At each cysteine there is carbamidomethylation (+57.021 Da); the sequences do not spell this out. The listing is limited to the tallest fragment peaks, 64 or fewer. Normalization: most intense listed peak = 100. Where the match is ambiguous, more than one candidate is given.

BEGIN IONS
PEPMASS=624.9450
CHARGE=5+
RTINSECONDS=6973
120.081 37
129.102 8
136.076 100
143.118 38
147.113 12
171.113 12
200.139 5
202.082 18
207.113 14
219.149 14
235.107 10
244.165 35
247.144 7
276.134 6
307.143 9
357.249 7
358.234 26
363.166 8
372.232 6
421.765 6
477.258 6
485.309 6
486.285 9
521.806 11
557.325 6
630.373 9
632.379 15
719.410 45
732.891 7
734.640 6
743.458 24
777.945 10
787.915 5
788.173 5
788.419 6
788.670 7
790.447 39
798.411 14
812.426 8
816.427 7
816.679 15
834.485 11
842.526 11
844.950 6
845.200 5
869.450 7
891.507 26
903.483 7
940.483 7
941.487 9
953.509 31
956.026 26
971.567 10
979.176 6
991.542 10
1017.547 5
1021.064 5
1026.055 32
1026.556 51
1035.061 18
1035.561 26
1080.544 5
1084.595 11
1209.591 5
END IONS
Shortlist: {"FVIRNIVEAAAVRDINEASVYASFQLPK": 0.99}
Monoisotopic mass: 3119.6768 Da
Precursor mass error: +3.8 ppm
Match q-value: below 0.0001
Peak identities: imm F = 120.081, y1-H2O = 129.102, imm Y = 136.076, AV-CO internal = 143.118, y1 = 147.113, AV internal = 171.113, YA-CO internal = 207.113, a2 = 219.149, YA internal = 235.107, y2 = 244.165, b2 = 247.144, FQ internal = 276.134, y3 = 357.249, SFQ internal = 363.166, b6 2+ = 372.232, b7 2+ = 421.765, y8 2+ = 477.258, y4 = 485.309, b8 2+ = 486.285, b9 2+ = 521.806, b10 2+ = 557.325, b5 = 630.373, y5 = 632.379, y6 = 719.410, b6 = 743.458, b14 2+ = 777.945, y7 = 790.447, b15 2+ = 834.485, b7 = 842.526, b16 2+ = 891.507, y8 = 953.509, b17 2+ = 956.026, b8 = 971.567, b18 2+ = 991.542, b19-H2O 2+ = 1026.055, b19-NH3 2+ = 1026.556, b19 2+ = 1035.061, b19 2+ M+1 = 1035.561, b20 2+ = 1084.595

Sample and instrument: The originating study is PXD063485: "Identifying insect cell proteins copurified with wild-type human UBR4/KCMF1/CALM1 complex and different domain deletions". Sample: Trichoplusia ni. Recorded for this sample: strain: High Five cells; material: purified recombinant human UBR4/KCMF1/CALM1 complex with copurified insect proteins; extract: HisTrap affinity and size-exclusion purification. Digestion enzyme: trypsin. For these measurements the instrument was Orbitrap Exploris 480 and fragmentation was done by HCD.